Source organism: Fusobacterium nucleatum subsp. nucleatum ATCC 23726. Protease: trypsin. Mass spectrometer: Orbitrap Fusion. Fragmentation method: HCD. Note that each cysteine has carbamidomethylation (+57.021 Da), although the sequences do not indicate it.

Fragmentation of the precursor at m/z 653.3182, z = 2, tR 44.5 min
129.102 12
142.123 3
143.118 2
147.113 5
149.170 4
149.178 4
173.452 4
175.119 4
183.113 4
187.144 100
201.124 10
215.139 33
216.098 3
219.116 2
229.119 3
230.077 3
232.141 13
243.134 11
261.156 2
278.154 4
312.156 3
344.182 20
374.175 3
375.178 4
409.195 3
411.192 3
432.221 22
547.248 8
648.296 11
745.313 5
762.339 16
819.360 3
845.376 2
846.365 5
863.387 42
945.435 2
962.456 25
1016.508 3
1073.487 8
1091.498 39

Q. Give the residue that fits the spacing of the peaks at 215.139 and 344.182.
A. The spacing of 129.043 matches glutamate (E), whose residue mass is 129.043.

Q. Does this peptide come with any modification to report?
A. No.

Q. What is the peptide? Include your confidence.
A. TIEVTNTDAEGR [firm, 99%]

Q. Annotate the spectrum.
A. {"175.12": "y1", "232.14": "y2", "432.22": "y4", "547.25": "y5", "648.30": "y6", "762.34": "y7", "863.39": "y8", "962.46": "y9", "1091.50": "y10", "215.14": "b2", "344.18": "b3", "745.31": "y7-NH3", "845.38": "y8-H2O", "846.37": "y8-NH3", "1073.49": "y10-H2O", "187.14": "a2", "183.11": "internal VT-H2O", "201.12": "internal VT", "216.10": "internal TN", "229.12": "internal EV", "243.13": "internal IE"}